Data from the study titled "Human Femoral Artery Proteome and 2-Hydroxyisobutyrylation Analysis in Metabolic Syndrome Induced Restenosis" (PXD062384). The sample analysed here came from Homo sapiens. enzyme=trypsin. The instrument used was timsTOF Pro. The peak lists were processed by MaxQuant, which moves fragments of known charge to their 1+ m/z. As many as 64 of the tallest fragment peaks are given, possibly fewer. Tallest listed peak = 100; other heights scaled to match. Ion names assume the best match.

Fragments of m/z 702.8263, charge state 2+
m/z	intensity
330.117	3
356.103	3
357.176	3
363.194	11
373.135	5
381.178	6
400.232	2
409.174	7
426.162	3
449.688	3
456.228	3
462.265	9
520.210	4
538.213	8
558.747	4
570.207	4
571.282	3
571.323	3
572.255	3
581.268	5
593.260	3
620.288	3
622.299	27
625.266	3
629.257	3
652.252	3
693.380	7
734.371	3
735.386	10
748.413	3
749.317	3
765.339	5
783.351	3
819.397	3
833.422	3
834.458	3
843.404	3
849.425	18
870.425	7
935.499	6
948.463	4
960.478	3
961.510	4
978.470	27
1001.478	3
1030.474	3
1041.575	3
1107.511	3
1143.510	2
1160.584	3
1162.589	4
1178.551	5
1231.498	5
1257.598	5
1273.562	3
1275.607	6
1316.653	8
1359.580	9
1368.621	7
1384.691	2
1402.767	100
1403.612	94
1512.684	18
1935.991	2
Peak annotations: internal ENL at 357.176 | y3 at 363.194 | internal EEN at 373.135 | b4-H2O at 409.174 | y4 at 462.265 | b5-H2O at 538.213 | y10-NH3^2 at 581.268 | y5 at 622.299 | b6-H2O at 652.252 | y6 at 735.386 | b7-H2O at 765.339 | b7 at 783.351 | y7 at 849.425 | y8 at 978.470 | y9 at 1107.511 | b10 at 1143.510 | y10 at 1178.551 | y11-H2O at 1257.598 | y11 at 1275.607
Candidates, best first:
* EPAEENLC[Carbamidomethyl]VTSR: 99%
Molecular formula: C56H93N17O23S | Theoretical neutral mass: 1403.6351 Da | Intensity explained: 30% | Backbone bonds with an ion: 10 of 11 | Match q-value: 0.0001 | Species: Homo sapiens | Observed mass: 1403.638 Da | Order not shown by the fragments: S11-R12